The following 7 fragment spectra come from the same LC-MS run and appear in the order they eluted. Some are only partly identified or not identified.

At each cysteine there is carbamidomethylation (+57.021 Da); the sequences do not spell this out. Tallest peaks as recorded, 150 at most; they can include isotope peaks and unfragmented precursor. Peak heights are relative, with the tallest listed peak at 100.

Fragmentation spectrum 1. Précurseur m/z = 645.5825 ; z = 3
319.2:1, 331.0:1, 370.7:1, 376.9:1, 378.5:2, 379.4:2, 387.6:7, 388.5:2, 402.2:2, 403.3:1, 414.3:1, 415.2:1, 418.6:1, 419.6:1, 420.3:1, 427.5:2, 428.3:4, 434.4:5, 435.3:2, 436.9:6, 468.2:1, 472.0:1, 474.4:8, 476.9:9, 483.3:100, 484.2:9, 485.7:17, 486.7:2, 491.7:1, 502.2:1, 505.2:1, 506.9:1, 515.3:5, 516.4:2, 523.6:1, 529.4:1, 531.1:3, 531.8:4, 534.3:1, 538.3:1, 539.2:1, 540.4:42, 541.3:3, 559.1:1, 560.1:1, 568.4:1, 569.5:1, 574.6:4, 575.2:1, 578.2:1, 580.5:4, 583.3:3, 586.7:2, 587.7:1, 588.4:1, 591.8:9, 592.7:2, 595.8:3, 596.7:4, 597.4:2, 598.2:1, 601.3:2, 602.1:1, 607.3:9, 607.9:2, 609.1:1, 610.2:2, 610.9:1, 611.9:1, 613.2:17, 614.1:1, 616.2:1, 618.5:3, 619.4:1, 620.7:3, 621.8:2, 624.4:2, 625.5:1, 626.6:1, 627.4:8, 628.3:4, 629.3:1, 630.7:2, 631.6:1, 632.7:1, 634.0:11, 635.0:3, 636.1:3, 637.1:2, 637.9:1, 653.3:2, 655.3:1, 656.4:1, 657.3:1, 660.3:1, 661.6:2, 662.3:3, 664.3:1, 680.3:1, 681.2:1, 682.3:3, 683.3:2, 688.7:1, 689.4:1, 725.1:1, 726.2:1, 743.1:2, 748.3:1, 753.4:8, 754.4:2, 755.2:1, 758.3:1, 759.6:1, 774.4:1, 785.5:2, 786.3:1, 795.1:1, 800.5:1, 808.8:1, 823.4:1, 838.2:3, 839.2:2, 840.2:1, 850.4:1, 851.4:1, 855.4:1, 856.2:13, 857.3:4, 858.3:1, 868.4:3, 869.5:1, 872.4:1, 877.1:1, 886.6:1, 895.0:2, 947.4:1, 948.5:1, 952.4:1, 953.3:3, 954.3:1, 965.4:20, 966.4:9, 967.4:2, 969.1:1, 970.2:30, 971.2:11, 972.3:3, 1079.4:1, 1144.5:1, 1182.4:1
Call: S[Phospho]HSS[Phospho]PSLNPDAS[Phospho]PVTAK
Assignment confidence: tentative
Competing matches: S[Phospho]HS[Phospho]SPSLNPDAS[Phospho]PVTAK [speculative]; SHS[Phospho]S[Phospho]PSLNPDAS[Phospho]PVTAK [speculative]
Interpreted peaks (first sequence):
- y5, 515.3
- y6, 682.3
- y7, 753.4
- y8, 868.4
- y9, 965.4
- y9²⁺, 483.3
- y10²⁺, 540.4
- y11²⁺, 596.7
- b7, 856.2
- b8, 970.2
- b10²⁺, 591.8
- y9-H3PO4²⁺, 434.4
- y9-H2O²⁺, 474.4
- b7-H2O, 838.2
- b8-H3PO4²⁺, 436.9
- b8-H2O²⁺, 476.9
- precursor-H3PO4³⁺, 613.2
- y5+i, 516.4
- y6+i, 683.3
- y7+i, 754.4
- b7-H2O+i, 839.2
- b7+i, 857.3
- y8+i, 869.5
- y9+i, 966.4
- b8+i, 971.2

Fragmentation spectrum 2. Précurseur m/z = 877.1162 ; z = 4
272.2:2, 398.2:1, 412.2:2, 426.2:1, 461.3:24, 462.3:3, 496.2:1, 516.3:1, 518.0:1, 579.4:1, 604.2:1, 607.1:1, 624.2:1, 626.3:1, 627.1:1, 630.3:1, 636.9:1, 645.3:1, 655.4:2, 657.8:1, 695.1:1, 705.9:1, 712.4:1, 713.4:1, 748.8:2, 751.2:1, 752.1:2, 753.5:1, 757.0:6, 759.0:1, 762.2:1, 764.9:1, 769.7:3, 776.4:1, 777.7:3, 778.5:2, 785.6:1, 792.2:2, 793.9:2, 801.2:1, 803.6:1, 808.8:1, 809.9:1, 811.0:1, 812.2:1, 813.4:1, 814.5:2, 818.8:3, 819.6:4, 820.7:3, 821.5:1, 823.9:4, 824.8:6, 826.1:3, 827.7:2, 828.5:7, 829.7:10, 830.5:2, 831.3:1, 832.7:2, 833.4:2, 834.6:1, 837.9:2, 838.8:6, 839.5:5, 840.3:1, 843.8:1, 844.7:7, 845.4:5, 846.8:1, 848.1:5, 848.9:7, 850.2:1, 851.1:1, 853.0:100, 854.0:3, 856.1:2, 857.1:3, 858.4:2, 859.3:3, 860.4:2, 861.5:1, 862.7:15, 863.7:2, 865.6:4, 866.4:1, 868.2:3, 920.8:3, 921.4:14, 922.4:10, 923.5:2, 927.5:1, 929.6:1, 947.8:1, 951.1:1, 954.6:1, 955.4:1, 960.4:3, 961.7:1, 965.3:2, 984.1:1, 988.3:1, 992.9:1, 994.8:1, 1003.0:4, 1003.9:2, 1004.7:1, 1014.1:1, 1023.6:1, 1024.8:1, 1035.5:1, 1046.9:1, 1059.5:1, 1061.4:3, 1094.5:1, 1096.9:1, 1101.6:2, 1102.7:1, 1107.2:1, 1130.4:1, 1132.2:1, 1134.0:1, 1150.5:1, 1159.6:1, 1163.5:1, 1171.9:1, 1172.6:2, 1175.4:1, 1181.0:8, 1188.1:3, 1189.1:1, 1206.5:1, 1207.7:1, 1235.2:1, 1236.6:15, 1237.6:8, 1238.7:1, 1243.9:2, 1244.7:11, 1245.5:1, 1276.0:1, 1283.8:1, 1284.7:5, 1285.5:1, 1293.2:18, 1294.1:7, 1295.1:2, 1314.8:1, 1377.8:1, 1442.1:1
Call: VS[Phospho]EEAESQQWDTSKGDQVSQN[Deamidated]GLPAEQGS[Phospho]PR
Assignment confidence: good
Chemical formula: C137H215N41O63P2
Calculated mass: 3504.4356 Da
Share of listed intensity explained: 42%
Bonds covered: 2 of 30
Interpreted peaks:
- y8, 921.4
- y8²⁺, 461.3
- y15²⁺, 824.8
- b23²⁺, 1293.2
- y16-H3PO4²⁺, 833.4
- b15-H2O²⁺, 862.7
- b20-H3PO4²⁺, 1101.6
- y12-H3PO4 or b22²⁺, 1236.6
- precursor-H3PO4⁴⁺, 853.0
- y8+i, 922.4

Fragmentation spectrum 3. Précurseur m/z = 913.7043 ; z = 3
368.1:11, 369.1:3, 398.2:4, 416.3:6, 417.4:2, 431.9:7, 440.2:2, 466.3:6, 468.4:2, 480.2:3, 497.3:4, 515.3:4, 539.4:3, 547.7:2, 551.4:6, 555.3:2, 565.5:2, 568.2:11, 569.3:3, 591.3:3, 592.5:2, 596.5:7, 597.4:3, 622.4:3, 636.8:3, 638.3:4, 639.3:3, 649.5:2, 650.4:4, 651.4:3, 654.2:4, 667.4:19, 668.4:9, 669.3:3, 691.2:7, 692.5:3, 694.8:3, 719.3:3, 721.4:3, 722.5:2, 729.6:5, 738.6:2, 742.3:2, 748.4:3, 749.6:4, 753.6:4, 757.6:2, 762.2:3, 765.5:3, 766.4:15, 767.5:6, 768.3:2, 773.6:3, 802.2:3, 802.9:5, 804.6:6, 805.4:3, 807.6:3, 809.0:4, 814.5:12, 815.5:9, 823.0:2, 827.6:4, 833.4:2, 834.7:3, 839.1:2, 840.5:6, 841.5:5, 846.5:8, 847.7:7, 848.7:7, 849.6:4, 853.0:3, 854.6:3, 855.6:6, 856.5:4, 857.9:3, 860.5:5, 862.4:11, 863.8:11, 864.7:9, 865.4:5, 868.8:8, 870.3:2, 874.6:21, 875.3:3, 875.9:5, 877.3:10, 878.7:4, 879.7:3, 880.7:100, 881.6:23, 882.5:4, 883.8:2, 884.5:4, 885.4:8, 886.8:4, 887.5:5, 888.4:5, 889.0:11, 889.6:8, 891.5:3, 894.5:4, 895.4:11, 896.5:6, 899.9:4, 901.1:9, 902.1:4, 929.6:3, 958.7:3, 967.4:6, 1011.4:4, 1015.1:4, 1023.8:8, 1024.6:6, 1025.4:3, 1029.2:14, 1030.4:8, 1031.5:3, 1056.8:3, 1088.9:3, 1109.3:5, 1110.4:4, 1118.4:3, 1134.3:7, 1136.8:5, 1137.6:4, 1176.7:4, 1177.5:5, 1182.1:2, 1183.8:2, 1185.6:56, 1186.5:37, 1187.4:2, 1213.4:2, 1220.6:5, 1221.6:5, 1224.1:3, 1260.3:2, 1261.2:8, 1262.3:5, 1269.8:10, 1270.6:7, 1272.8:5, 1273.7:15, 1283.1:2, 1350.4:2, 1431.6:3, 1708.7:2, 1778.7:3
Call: AQPAPPELNSES[Phospho]EDYS[Phospho]PSSSETVR isolated at M+2
Assignment confidence: tentative
Competing matches: AQPAPPELNS[Phospho]ESEDYS[Phospho]PSSSETVR isolated at M+2 [speculative]; AQPAPPELNSESEDY[Phospho]S[Phospho]PSSSETVR isolated at M+2 [speculative]
Interpreted peaks (first sequence):
- y5, 591.3
- y8, 862.4
- y9, 1029.2
- y17²⁺, 1023.8
- y20²⁺, 1185.6
- y22²⁺, 1269.8
- b4, 368.1
- b7, 691.2
- b15, 1708.7
- precursor-H3PO4³⁺, 880.7
- b4+i, 369.1

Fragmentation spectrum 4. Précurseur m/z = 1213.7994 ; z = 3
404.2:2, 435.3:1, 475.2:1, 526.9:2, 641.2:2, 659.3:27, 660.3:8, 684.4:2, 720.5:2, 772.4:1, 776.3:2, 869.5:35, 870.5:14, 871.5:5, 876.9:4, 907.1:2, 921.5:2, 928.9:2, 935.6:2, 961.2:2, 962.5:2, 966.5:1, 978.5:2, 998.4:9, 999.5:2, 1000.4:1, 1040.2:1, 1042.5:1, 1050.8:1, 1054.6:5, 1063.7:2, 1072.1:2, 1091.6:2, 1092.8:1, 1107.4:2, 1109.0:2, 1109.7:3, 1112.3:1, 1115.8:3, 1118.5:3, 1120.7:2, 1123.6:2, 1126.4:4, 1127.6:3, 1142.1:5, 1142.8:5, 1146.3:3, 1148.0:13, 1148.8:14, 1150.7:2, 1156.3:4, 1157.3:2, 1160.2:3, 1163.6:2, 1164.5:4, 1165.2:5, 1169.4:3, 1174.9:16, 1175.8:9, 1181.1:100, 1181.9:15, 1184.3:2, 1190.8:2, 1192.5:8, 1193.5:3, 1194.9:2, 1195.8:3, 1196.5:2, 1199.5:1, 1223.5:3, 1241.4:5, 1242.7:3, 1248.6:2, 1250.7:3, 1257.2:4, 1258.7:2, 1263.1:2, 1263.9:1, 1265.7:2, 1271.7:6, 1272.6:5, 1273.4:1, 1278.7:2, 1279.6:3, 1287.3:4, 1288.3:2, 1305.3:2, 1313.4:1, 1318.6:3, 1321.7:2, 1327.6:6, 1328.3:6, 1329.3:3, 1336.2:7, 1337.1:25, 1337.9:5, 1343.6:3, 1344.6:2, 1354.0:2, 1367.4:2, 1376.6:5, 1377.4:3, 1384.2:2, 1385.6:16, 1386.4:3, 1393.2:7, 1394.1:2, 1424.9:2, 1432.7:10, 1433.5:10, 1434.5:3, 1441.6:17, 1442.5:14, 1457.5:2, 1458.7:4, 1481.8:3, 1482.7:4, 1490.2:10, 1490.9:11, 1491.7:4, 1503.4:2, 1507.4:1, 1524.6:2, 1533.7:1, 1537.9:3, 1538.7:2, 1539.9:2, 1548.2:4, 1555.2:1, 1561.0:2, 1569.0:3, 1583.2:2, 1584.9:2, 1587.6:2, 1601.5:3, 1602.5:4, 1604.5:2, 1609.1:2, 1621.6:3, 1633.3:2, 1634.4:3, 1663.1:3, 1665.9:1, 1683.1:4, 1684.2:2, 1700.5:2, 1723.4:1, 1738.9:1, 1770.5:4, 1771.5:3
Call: SQSELDDQ[Deamidated]HDYDS[Phospho]VASDEDT[Phospho]DQEPLPSAGATR
Assignment confidence: speculative
Competing matches: SQSELDDQHDYDS[Phospho]VAS[Phospho]DEDTDQEPLPSAGATR isolated at M+1 [speculative]; SQ[Deamidated]SELDDQHDYDS[Phospho]VASDEDT[Phospho]DQEPLPSAGATR [speculative]
Interpreted peaks (first sequence):
- y7, 659.3
- y9, 869.5
- y10, 998.4
- y11, 1126.4
- y12, 1241.4
- y25²⁺, 1433.5
- y27²⁺, 1548.2
- b10, 1156.3
- b13, 1601.5
- y12-H2O, 1223.5
- y20-H3PO4²⁺, 1054.6
- y26-H3PO4²⁺, 1441.6
- b23-H3PO4²⁺, 1337.1
- b24-H3PO4²⁺, 1385.6
- precursor-H3PO4³⁺, 1181.1
- y9+i, 870.5
- y10+i, 999.5
- y11+i, 1127.6
- b10+i, 1157.3

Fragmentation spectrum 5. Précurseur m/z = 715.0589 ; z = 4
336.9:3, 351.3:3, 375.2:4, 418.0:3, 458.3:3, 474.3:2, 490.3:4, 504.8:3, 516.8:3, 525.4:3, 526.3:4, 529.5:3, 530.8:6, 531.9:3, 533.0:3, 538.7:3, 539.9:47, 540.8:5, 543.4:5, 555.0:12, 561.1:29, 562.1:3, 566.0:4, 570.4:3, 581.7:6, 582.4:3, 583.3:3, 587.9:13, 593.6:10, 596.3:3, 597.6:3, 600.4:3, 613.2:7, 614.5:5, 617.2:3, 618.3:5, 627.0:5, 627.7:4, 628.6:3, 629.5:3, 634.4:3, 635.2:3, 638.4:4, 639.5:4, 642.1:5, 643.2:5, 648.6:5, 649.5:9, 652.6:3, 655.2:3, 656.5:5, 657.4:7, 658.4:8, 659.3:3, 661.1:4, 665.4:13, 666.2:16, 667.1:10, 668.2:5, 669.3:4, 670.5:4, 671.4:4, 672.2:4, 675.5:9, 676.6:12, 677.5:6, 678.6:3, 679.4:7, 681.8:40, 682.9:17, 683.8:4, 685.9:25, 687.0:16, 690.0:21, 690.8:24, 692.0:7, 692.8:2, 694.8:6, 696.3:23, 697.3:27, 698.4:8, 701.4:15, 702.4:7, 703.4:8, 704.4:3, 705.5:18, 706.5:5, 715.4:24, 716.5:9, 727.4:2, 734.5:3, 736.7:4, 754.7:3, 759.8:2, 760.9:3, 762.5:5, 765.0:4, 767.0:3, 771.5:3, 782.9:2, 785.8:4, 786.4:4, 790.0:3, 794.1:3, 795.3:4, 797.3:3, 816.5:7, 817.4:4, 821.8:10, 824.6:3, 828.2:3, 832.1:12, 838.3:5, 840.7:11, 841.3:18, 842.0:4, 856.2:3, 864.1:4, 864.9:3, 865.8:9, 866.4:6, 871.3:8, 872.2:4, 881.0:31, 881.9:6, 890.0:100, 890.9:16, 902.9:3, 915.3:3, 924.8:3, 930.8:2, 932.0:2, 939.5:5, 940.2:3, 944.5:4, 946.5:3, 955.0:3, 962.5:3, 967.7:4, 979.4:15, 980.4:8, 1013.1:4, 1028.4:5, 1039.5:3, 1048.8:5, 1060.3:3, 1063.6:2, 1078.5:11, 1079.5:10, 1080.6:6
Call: TEATQGLDYVPSAGTIS[Phospho]PTSS[Phospho]LEEDK isolated at M+1
Assignment confidence: speculative
Competing matches: TEATQGLDYVPSAGTIS[Phospho]PTS[Phospho]SLEEDK isolated at M+1 [speculative]; TEATQGLDYVPS[Phospho]AGTISPTSS[Phospho]LEEDK isolated at M+1 [speculative]; TEATQGLDYVPSAGTIS[Phospho]PT[Phospho]SSLEEDK isolated at M+1 [speculative]
Interpreted peaks (first sequence):
- y15²⁺, 841.3
- y16²⁺, 890.0
- b7, 701.4
- b8, 816.5
- b9, 979.4
- b10²⁺, 539.9
- b14²⁺, 696.3
- y16-H2O²⁺, 881.0
- b13-H2O²⁺, 658.4
- b10 or y19²⁺, 1078.5
- b8+i, 817.4
- b9+i, 980.4

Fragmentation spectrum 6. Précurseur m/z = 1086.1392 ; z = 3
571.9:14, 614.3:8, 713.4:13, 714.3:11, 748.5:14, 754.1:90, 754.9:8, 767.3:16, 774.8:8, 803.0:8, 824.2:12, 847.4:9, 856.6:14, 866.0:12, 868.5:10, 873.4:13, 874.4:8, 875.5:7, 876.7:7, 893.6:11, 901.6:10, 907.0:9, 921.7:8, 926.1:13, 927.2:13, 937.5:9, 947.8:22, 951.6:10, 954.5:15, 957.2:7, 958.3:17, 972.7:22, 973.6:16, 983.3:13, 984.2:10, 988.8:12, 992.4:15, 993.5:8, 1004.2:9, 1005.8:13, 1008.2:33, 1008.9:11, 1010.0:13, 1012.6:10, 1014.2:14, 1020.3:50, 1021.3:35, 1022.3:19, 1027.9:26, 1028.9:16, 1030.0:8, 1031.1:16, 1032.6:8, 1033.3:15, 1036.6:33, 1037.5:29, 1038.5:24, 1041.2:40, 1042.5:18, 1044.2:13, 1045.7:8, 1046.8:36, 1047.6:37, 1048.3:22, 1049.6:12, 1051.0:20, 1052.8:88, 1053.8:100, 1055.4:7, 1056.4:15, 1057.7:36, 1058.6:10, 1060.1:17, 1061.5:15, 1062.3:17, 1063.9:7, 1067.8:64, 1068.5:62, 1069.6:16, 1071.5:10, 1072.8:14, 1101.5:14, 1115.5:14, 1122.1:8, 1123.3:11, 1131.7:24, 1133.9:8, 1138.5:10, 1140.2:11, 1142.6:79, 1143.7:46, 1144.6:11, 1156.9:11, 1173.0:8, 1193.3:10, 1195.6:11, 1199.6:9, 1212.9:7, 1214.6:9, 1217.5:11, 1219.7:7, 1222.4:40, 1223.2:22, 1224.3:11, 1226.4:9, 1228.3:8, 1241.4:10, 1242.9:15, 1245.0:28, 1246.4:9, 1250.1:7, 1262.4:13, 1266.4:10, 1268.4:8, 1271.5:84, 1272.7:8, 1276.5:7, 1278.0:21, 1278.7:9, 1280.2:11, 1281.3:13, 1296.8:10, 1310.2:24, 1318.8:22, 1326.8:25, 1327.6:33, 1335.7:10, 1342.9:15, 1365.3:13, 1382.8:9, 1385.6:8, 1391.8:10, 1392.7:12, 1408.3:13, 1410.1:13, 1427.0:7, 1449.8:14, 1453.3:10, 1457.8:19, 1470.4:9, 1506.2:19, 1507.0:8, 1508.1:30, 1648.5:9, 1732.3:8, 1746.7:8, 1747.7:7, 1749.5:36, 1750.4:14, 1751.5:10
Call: CYSVQEPSEDS[Phospho]EEEPPAVPVVVAESQSAR isolated at M+1
Assignment confidence: tentative
Competing matches: CYSVQEPS[Phospho]EDSEEEPPAVPVVVAESQSAR isolated at M+1 [speculative]
Interpreted peaks (first sequence):
- y7, 748.5
- y8, 847.4
- y10, 1045.7
- y11, 1142.6
- y15²⁺, 754.1
- y18²⁺, 947.8
- y19²⁺, 1031.1
- y23²⁺, 1245.0
- b6, 767.3
- b14, 1749.5
- b17²⁺, 1008.2
- b18²⁺, 1057.7
- precursor-H3PO4³⁺, 1052.8
- y11+i, 1143.7
- b14+i, 1750.4

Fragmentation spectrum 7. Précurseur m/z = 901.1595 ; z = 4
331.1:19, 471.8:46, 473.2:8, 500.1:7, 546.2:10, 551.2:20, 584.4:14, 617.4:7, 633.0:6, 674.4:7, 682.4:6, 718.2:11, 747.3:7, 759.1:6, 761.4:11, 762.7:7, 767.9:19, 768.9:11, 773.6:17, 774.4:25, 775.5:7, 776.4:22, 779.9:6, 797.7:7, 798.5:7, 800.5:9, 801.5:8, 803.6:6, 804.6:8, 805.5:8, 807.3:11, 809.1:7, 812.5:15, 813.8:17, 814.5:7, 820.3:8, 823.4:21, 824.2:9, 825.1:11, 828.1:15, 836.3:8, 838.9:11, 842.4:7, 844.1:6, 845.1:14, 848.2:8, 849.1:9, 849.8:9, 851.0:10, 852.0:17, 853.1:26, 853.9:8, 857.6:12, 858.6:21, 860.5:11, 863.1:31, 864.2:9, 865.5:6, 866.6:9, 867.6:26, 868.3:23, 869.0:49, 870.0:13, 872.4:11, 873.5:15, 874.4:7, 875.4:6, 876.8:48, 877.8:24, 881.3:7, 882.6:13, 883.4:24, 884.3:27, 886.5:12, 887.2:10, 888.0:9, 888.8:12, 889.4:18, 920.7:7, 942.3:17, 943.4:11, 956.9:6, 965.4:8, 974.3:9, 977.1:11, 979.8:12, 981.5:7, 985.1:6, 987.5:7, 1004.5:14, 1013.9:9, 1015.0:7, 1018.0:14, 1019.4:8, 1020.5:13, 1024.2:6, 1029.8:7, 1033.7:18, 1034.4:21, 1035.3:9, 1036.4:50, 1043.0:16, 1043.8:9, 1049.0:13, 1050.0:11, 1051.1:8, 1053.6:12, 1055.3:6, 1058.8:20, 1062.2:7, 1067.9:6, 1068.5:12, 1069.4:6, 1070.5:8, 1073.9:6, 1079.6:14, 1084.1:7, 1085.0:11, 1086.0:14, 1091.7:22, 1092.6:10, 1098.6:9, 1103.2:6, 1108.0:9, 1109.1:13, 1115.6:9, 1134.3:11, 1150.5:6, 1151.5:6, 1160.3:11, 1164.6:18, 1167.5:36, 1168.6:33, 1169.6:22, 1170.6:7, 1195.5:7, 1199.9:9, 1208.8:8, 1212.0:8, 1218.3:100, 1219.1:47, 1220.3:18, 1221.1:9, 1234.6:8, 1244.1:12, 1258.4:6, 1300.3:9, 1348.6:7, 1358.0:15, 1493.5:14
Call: not identified

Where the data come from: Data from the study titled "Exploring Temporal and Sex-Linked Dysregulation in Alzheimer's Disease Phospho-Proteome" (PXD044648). The analysed material came from Mus musculus. The sample: material: hippocampus; time: 9 months of age; extract: TiO2-enriched phosphopeptides. Digest: trypsin. Acquired on LTQ Orbitrap Elite with CID. Fragment tolerance: 0.5 m/z.